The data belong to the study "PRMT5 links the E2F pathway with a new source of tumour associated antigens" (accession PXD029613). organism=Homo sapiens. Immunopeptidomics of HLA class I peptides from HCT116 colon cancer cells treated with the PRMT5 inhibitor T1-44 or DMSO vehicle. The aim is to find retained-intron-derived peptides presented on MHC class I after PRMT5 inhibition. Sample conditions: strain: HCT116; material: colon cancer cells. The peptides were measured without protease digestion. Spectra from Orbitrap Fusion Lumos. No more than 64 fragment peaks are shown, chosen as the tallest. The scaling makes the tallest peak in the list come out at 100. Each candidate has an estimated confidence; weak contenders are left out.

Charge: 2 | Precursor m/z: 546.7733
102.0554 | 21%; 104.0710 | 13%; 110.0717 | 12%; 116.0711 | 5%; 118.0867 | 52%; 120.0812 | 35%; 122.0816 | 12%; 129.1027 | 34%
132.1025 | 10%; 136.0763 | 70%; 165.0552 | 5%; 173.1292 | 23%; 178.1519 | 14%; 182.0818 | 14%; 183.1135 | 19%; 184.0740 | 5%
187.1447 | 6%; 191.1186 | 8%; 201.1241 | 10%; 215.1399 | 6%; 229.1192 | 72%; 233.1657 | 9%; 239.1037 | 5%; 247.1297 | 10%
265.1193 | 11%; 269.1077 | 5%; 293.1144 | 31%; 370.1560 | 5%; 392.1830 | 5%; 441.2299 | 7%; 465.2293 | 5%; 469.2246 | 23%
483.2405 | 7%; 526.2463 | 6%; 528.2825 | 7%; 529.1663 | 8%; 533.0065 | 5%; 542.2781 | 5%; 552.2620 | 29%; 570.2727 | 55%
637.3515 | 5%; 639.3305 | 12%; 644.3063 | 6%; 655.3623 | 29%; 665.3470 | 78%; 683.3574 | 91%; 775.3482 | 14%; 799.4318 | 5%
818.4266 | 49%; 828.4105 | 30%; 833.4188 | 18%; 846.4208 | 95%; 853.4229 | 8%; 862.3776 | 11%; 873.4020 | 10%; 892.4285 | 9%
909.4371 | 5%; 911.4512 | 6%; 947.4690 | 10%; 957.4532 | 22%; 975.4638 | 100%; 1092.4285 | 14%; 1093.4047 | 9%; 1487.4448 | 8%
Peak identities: 118.0867 = y1, 247.1297 = y2, 892.4285 = y7, 201.1241 = b2, 469.2246 = b4, 570.2727 = b5, 683.3574 = b6, 846.4208 = b7, 975.4638 = b8, 229.1192 = y2-H2O, 392.1830 = y3-H2O, 183.1135 = b2-H2O, 552.2620 = b5-H2O, 665.3470 = b6-H2O, 828.4105 = b7-H2O, 957.4532 = b8-H2O, 173.1292 = a2, 441.2299 = a4, 542.2781 = a5, 655.3623 = a6, 818.4266 = a7, 947.4690 = a8, 187.1447 = int(TI-CO), 215.1399 = int(TI), 265.1193 = int(YE-CO), 269.1077 = int(MH), 293.1144 = int(YE), 370.1560 = int(MHT), 483.2405 = int(LMHT), 102.0554 = imm. E, 110.0717 = imm. H, 136.0763 = imm. Y
Best candidate: SLMHTIYEV
Confidence: 0.99
Error: -0.1 ppm
Share of listed intensity explained: 75%
Cleavages seen: 6 of 8
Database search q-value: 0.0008
Taxon: Homo sapiens
Residues whose order the peaks leave open: S1-L2, M3-H4